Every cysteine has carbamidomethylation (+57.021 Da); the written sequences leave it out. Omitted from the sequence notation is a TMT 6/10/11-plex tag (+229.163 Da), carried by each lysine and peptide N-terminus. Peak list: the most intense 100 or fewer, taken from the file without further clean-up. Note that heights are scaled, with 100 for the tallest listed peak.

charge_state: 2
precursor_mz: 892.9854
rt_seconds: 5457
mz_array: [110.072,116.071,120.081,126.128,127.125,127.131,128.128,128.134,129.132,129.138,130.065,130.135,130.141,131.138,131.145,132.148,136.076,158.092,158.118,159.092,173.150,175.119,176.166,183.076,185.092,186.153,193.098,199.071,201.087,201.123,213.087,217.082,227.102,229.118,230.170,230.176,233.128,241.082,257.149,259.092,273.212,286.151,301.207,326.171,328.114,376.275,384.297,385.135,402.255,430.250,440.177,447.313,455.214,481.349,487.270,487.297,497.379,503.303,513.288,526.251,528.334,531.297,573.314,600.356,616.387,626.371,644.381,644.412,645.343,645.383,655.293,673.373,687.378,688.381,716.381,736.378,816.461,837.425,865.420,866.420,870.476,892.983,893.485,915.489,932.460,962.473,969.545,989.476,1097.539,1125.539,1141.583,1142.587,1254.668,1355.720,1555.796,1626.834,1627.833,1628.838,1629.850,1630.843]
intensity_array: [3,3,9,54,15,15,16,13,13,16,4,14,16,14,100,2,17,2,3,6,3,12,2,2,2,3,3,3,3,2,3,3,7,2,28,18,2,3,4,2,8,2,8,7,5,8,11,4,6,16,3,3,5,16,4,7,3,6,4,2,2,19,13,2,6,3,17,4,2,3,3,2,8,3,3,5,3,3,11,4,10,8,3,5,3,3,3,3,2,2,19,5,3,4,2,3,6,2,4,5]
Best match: AETLPEVEAELAQR
Posterior probability: 0.99
Modified residues: only the fixed ones
Formula: C74[13C]4H130N19[15N]O27
Calculated mass: 1783.9519 Da
Precursor mass error: +2.4 ppm
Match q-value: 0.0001
Residues the ladder does not order: P5-E6, A9-E10, L11-Q13
Peak annotations: 175.12: y1 | 487.30: y4 | 687.38: y6 | 915.49: y8 | 1141.58: y10 | 1254.67: y11 | 1355.72: y12 | 301.21: b1 | 430.25: b2 | 531.30: b3 | 644.38: b4 | 870.48: b6 | 969.55: b7 | 158.09: y1-NH3 | 286.15: y2-NH3 | 513.29: b3-H2O | 626.37: b4-H2O | 273.21: a1 | 402.26: a2 | 503.30: a3 | 616.39: a4 | 892.98: p++ | 326.17: internal PEV | 455.21: internal PEVE | 526.25: internal PEVEA | 655.29: internal PEVEAE | 230.17: whole tag | 126.13: tag reporter | 127.13: tag reporter | 127.13: tag reporter | 128.13: tag reporter | 128.13: tag reporter | 129.13: tag reporter | 129.14: tag reporter | 130.14: tag reporter | 130.14: tag reporter | 131.14: tag reporter | 131.15: tag reporter | 132.15: tag reporter isotope | 645.38: b4 isotope | 688.38: y6 isotope | 893.49: p++ isotope | 1142.59: y10 isotope

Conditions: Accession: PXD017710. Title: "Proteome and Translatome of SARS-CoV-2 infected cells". The specimen is from Homo sapiens. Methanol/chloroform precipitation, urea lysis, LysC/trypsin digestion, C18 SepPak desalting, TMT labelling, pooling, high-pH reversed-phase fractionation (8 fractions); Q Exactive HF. Experimental condition: run type: fraction series; material: cells; fraction: 1. Proteolysis: trypsin. Data were collected with HCD fragmentation on Q Exactive HF.